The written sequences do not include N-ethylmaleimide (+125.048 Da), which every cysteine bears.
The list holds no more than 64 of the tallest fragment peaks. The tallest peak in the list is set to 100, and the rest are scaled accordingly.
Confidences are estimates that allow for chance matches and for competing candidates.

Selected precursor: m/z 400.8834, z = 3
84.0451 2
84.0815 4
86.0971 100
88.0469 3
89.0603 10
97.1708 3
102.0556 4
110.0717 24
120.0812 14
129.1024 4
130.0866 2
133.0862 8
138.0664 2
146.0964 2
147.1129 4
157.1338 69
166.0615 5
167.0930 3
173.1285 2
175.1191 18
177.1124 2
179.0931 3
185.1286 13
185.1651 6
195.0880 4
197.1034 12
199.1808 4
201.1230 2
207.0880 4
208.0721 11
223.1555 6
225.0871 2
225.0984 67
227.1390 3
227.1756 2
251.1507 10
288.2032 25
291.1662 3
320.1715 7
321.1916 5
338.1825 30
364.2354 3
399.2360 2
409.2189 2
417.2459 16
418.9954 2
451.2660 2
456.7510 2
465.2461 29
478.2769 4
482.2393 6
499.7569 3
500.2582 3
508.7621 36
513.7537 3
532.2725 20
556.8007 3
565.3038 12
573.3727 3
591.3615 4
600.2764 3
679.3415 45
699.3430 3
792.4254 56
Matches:
  ALSHLFDELR | very high, 99%
Modifications: none | Theoretical neutral mass: 1199.6299 Da | Precursor mass error: -1.2 ppm | Explained intensity: 83% | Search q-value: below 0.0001 | Protein match: Kinesin-like protein Klp61F (Klp61F, P46863) | Protein positions: 137-146 | Protein's organism: Drosophila melanogaster | Residues whose order the peaks leave open: none
Matched peaks: 86.0971 imm L/I | 157.1338 a2 | 225.0984 internal SH | 792.4254 y6 | 679.3415 y5 | 508.7621 y8^2 | 338.1825 internal LSH | 465.2461 y7^2 | 288.2032 y2 | 110.0717 imm H | 532.2725 y4 | 175.1191 y1 | 417.2459 y3 | 120.0812 imm F | 185.1286 b2 | 565.3038 y9^2 | 197.1034 internal SH-CO | 251.1507 internal HL | 320.1715 internal LSH-H2O | 223.1555 internal HL-CO | 102.0556 imm E | 207.0880 internal SH-H2O | 500.2582 y8-H2O^2 isotope | 499.7569 y8-H2O^2 | 399.2360 y3-H2O | 409.2189 b4 | 84.0451 imm E-H2O | 451.2660 internal LSHL | 173.1285 internal LS-CO | 201.1230 internal LS

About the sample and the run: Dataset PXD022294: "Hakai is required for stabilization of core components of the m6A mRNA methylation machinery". Taxon: Drosophila melanogaster. Experimental condition: strain: S2R+; material: cells; genotype: control knockdown (lacZ dsRNA). The peptides result from digestion with trypsin. The spectra come from Q Exactive Plus, and fragmentation was by HCD.